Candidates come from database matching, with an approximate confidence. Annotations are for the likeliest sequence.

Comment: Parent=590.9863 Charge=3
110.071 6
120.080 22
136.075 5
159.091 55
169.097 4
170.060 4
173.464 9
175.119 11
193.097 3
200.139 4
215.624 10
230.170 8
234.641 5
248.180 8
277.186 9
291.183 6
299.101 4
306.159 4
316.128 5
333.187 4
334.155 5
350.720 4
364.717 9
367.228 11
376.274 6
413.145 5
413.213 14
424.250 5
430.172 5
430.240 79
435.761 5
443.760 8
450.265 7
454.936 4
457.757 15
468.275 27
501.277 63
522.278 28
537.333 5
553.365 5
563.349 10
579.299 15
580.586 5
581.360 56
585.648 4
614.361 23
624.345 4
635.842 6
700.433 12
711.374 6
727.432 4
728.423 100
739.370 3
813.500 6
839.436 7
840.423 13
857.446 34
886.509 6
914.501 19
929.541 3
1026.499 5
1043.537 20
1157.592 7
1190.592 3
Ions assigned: y(1) = 175.12, y(3) = 333.19, y(4) = 430.24, y(4)++ = 215.62, y(5) = 501.28, y(6) = 614.36, y(8) = 857.45, y(10) = 1190.59, b(1) = 367.23, b(2) = 468.28, b(2)++ = 234.64, b(3) = 581.36, b(3)++ = 291.18, b(4) = 728.42, b(4)++ = 364.72, b(5) = 914.50, b(5)++ = 457.76, b(6)++ = 522.28, b(7) = 1157.59, b(7)++ = 579.30, b(8)++ = 635.84, y(4)-NH3 = 413.21, y(7)-NH3 = 711.37, y(8)-H2O = 839.44, y(8)-NH3 = 840.42, y(9)-NH3 = 1026.50, b(2)-H2O = 450.27, b(3)-H2O = 563.35, a(3) = 553.37, a(4) = 700.43, a(5) = 886.51, internal-AP = 169.10, internal-FW-CO = 306.16, internal-WE = 316.13, internal-FW = 334.16, internal-WEN = 430.17, immonium H = 110.07, immonium F = 120.08, immonium W = 159.09, tag ion = 230.17
Hits: {"[+229.1629]-HTLFWENLAPASR": "very high, 99%"}
PTMs: a TMT 6/10/11-plex tag on the N-terminus
Intensity explained: 84%
Bond coverage: 11 of 12
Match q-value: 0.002
Protein match: Superoxide dismutase (CTHT_0019550, G0S339)
Protein's organism: Chaetomium thermophilum
Specificity: one end was not made by the enzyme
Order taken from the database: A11-S12

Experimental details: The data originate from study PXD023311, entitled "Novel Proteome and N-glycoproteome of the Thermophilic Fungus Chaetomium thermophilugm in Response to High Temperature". The sample originates from Thermochaetoides thermophila. Sample details: strain: CGMCC 3.17990; material: mycelium; medium: CCM medium; time: 3 days growth; temperature: 30, 50 and 55 °C mixed in one TMT set; fraction: 4. The sample was digested using trypsin. The measurements used Q Exactive Plus as the mass spectrometer and HCD for fragmentation.